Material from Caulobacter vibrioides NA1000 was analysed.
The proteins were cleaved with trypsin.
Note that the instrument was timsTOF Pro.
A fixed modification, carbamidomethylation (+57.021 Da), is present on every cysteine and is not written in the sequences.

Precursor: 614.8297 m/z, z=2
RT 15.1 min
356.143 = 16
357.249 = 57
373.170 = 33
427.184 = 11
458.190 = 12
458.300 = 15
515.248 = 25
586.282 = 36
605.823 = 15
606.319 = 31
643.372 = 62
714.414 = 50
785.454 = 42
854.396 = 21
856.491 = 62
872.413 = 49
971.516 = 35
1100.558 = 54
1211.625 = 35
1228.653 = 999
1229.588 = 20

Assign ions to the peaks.
b3-NH3 356.143 | y3 357.249 | b3 373.170 | b4-NH3 427.184 | y4 458.300 | b5 515.248 | b6 586.282 | p-H2O++ 605.823 | p-NH3++ 606.319 | y6 643.372 | y7 714.414 | y8 785.454 | b9-H2O 854.396 | y9 856.491 | b9 872.413 | y10 971.516 | y11 1100.558 | p 1228.653

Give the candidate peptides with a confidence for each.
KEDAAAGQTPIK
P(correct): 99%

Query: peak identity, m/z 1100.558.
Peak m/z 1100.558 -> y11: the last 11 residues (EDAAAGQTPIK), charge 1+.

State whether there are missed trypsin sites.
Yes, 1: after K1.